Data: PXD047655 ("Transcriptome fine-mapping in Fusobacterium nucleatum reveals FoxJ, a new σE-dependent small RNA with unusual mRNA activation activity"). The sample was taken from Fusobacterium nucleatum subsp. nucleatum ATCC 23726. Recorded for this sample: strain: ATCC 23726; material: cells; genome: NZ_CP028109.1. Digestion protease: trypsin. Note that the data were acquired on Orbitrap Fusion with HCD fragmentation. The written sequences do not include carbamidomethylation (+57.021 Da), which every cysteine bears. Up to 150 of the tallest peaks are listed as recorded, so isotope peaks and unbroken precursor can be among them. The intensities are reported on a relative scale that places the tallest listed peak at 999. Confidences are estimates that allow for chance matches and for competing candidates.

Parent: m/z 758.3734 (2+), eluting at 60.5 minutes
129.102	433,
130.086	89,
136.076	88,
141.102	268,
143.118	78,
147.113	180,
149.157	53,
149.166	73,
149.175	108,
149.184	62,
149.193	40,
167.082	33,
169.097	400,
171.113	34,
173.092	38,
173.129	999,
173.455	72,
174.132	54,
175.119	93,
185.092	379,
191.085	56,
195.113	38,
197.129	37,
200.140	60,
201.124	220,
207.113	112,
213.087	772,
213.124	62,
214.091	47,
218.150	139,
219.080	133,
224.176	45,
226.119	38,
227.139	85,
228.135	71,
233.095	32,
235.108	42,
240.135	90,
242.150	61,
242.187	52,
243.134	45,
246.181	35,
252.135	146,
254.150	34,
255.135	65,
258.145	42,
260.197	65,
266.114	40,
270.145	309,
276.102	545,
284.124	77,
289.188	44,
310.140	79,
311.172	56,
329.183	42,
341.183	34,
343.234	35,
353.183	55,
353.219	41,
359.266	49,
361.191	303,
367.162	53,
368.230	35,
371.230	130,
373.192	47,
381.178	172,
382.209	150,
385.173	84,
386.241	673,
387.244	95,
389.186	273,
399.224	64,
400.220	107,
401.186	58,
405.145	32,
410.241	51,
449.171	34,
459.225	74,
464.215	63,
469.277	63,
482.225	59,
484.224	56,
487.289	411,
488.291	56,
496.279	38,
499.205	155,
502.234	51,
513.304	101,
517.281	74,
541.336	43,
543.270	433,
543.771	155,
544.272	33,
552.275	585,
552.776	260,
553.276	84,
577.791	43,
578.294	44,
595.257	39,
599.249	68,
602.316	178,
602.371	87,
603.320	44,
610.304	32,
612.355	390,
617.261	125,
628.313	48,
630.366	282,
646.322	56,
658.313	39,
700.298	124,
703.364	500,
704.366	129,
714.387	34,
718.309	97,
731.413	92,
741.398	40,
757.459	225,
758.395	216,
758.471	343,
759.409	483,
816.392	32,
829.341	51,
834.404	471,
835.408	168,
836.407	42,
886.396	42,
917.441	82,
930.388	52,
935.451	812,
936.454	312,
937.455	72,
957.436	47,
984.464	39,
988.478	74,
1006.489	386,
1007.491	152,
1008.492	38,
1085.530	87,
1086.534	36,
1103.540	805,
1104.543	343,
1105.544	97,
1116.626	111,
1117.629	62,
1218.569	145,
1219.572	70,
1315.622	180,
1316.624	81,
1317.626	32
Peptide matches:
1. TVPDPATMTDTPAAK - almost certain
Modified residues: none | Formula: C64H106N16O24S | Share of listed intensity explained: 65% | Bonds covered: 13 of 14 | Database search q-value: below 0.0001 | From protein: Ion-translocating oxidoreductase complex subunit B (rnfB, D5RF75) | Taxon: Fusobacterium nucleatum | Measured neutral mass: 1514.732 Da
Assignments: 129.102 -> y(1)-H2O; 130.086 -> y(1)-NH3; 141.102 -> PA-CO internal; 147.113 -> y(1); 169.097 -> PA internal; 173.092 -> AT internal; 173.129 -> a(2); 174.132 -> a(2) M+1; 185.092 -> PD-CO internal; 197.129 -> VP internal; 200.140 -> y(2)-H2O; 201.124 -> b(2); 213.087 -> PD internal; 214.091 -> PD internal M+1; 218.150 -> y(2); 233.095 -> TM internal; 240.135 -> PAA internal; 252.135 -> PAT-H2O internal; 270.145 -> PAT internal; 284.124 -> DPA internal; 289.188 -> y(3); 310.140 -> PDP internal; 341.183 -> TPAA internal; 368.230 -> y(4)-H2O; 381.178 -> PDPA internal; 385.173 -> DPAT internal; 386.241 -> y(4); 387.244 -> y(4) M+1; 401.186 -> PATM internal; 449.171 -> TMTD internal; 459.225 -> y(9)-H2O^2+; 469.277 -> y(5)-H2O; 482.225 -> PDPAT internal; 487.289 -> y(5); 488.291 -> y(5) M+1; 502.234 -> PATMT internal; 543.270 -> y(11)-H2O^2+; 543.771 -> y(11)-H2O^2+ M+1; 544.272 -> y(11)-H2O^2+ M+2; 552.275 -> y(11)^2+; 552.776 -> y(11)^2+ M+1; 553.276 -> y(11)^2+ M+2; 602.316 -> y(6); 603.320 -> y(6) M+1; 617.261 -> PATMTD internal; 658.313 -> y(13)^2+; 703.364 -> y(7); 704.366 -> y(7) M+1; 816.392 -> y(8)-H2O; 834.404 -> y(8); 835.408 -> y(8) M+1; 836.407 -> y(8) M+2; 917.441 -> y(9)-H2O; 935.451 -> y(9); 936.454 -> y(9) M+1; 937.455 -> y(9) M+2; 988.478 -> y(10)-H2O; 1006.489 -> y(10); 1007.491 -> y(10) M+1; 1008.492 -> y(10) M+2; 1085.530 -> y(11)-H2O; 1086.534 -> y(11)-H2O M+1; 1103.540 -> y(11); 1104.543 -> y(11) M+1; 1105.544 -> y(11) M+2; 1218.569 -> y(12); 1219.572 -> y(12) M+1; 1315.622 -> y(13); 1316.624 -> y(13) M+1; 1317.626 -> y(13) M+2